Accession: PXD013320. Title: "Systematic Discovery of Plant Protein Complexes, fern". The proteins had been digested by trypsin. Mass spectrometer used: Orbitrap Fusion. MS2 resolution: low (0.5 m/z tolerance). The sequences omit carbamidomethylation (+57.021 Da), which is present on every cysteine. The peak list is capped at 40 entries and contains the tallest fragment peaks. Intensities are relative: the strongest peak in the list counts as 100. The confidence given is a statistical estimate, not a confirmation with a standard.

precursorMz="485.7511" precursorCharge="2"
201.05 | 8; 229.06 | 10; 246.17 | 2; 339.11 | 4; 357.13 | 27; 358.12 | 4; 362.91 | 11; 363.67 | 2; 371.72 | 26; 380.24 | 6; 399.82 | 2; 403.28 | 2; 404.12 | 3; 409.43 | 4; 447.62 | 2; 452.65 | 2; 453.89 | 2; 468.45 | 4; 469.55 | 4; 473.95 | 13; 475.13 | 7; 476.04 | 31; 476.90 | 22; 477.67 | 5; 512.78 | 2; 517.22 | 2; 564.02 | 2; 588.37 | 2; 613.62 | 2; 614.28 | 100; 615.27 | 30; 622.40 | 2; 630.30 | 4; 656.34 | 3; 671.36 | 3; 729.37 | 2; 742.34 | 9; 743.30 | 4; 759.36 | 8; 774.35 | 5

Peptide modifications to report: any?
None to report.

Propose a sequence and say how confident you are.
DLQPLNDR
Posterior probability: 99%

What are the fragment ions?
ion	m/z
y5	614.28
y5 isotope	615.27
b3	357.13
y6 2+	371.72
y6-H2O 2+	362.91
b2	229.06
y6	742.34
a2	201.05
b3-H2O	339.11
y6 isotope	743.30
b3 isotope	358.12
y3	404.12
y4	517.22

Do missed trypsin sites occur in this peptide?
There are none.

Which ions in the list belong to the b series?
b2 and b3.

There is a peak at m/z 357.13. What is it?
Assignment for m/z 357.13: b3, i.e. the first 3 residues (DLQ), charge 1+.

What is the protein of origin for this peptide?
20 kDa chaperonin, chloroplastic (KP509_14G038800, A0A8T2T793), residues 156 to 163; the same sequence is also encoded elsewhere (other genes: 2).